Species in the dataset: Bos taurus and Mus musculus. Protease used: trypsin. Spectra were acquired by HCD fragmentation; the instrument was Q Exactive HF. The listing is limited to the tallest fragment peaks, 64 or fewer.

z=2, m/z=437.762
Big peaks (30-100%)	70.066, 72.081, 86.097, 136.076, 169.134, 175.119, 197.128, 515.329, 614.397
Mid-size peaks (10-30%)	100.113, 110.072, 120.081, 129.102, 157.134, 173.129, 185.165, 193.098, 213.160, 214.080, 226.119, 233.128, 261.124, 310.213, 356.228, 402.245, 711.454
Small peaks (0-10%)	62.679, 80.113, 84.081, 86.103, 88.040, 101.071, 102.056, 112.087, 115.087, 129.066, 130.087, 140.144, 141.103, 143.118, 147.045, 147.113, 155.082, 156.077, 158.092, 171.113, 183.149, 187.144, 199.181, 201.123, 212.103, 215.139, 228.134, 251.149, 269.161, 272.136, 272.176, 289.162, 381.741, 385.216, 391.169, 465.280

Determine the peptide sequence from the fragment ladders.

The precursor ion at m/z 437.762 carries charge 2+, so its neutral mass is 873.509 Da.

The y ions, taken from the C-terminus, build up from water plus a proton (19.018):
y1 175.119: +156.101 = R
y2 289.162: +114.043 = N
y3 402.245: +113.083 = L/I
y4 515.329: +113.084 = L/I
y5 614.397: +99.068 = V
y6 711.454: +97.057 = P
MH+ exceeds the last y ion by 163.06, corresponding to Y

Spectrum assigned to YPVLINR (calc. 873.507 Da). The ladders do not distinguish L from I.

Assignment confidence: firm, 99%
Fragment matches: y1 +R at 175.119; y2 +N at 289.162; y3 +I at 402.245; y4 +L at 515.329; y5 +V at 614.397; y6 +P at 711.454; y6++ at 356.228; b2 +YP at 261.124; y1-NH3 at 158.092; y2-NH3 at 272.136; y3-NH3 at 385.216; a2 at 233.128; int. PV-CO at 169.134; int. VL-CO at 185.165; int. PV at 197.128; int. VL at 213.160; int. IN at 228.134; int. PVL at 310.213; imm. P at 70.066; imm. V at 72.081; imm. L/I at 86.097; imm. R-NH3 at 112.087; imm. Y at 136.076